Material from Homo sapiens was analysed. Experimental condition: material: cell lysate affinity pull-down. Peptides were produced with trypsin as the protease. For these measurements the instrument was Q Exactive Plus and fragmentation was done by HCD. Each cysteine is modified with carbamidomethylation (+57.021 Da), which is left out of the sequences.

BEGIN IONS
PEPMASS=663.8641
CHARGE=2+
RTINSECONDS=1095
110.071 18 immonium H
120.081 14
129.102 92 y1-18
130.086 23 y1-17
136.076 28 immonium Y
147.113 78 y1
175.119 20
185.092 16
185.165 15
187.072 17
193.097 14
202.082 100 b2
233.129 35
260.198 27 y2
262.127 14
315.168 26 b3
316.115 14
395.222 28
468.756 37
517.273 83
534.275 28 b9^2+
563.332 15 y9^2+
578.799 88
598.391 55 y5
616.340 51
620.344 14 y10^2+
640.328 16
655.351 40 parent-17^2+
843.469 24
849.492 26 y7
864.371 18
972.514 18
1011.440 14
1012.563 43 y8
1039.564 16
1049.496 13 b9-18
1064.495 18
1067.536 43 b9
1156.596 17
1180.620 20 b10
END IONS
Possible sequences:
- SNLYNHPQLIK	99%
PTMs: none | Error: +3.4 ppm | Explained intensity: 54% | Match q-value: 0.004 | Organism: Homo sapiens | Cleavage: one end was not made by the enzyme